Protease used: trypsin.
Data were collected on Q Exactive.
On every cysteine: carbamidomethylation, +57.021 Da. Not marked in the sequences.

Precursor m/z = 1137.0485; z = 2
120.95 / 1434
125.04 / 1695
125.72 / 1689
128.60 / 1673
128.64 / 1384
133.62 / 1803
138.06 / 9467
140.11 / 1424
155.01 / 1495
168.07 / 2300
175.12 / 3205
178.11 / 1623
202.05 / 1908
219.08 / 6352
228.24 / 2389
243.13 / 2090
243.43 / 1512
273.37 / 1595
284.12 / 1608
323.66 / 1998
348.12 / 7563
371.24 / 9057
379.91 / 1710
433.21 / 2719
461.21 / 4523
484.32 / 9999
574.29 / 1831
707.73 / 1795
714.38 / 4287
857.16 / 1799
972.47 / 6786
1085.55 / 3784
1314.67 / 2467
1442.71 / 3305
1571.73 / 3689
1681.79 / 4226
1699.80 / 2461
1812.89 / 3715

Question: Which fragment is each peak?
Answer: y1 +R at 175.12, y3 +PV at 371.24, y4 +I at 484.32, y6 +DD at 714.38, y8 +EE at 972.47, y9 +I at 1085.55, y12 +EDL at 1442.71, y13 +E at 1571.73, y14 +Q at 1699.80, y15 +L at 1812.89, b2 +AM(ox) at 219.08, b3 +E at 348.12, b4 +L at 461.21, b5 +L at 574.29, y14-H2O at 1681.79, b3-CH4SO at 284.12, a4 at 433.21, int(EL) at 243.13

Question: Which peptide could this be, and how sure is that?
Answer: AM(ox)ELLQEEDLIEEDDIPVR
Match confidence: 99%

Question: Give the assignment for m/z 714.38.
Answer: m/z 714.38 corresponds to y6, i.e. the last 6 residues (DDIPVR), charge 1+.